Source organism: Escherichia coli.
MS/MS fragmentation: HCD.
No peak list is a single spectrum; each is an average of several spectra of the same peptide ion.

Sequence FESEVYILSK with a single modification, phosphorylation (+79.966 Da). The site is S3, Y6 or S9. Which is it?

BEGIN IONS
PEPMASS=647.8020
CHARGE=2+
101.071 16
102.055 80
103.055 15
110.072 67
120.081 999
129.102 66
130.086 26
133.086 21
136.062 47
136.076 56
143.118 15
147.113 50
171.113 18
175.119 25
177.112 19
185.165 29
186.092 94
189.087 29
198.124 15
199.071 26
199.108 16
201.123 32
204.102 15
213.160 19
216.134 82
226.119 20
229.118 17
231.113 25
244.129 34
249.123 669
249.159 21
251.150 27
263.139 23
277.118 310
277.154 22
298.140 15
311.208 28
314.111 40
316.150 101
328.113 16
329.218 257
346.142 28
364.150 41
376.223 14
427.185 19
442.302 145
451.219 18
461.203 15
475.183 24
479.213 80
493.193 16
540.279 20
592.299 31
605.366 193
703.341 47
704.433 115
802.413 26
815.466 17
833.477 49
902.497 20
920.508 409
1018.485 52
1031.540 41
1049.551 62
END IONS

Putting the modification on S9 matches y2 at 314.111 and y4 at 540.279; putting it on Y6 does not. Checked against y2 at 314.111, b3 at 364.150 and y5 at 703.341: S9 fits, no fit for S3. The modification sits at S9, so the peptide is FESEVYILS(ph)K.

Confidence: 99%
Labelled peaks: {"E immonium": 102.055, "F immonium": 120.081, "y1-H2O": 129.102, "y1-NH3": 130.086, "Y immonium": 136.076, "y1": 147.113, "internal EV-CO": 201.123, "y2-H3PO4": 216.134, "internal EV": 229.118, "a2": 249.123, "internal YI-CO": 249.159, "internal VY": 263.139, "b2": 277.118, "internal YI": 277.154, "internal SEV-H2O": 298.140, "y2": 314.111, "internal SEV": 316.150, "y3-H3PO4": 329.218, "b3-H2O": 346.142, "b3": 364.150, "internal VYI": 376.223, "y4-H3PO4": 442.302, "b4-H2O": 475.183, "internal SEVY": 479.213, "b4": 493.193, "y4": 540.279, "y5-H3PO4": 605.366, "y5": 703.341, "y6-H3PO4": 704.433, "y6": 802.413, "y7-H3PO4": 833.477, "y8-H3PO4": 920.508, "y8": 1018.485, "y9-H3PO4": 1049.551}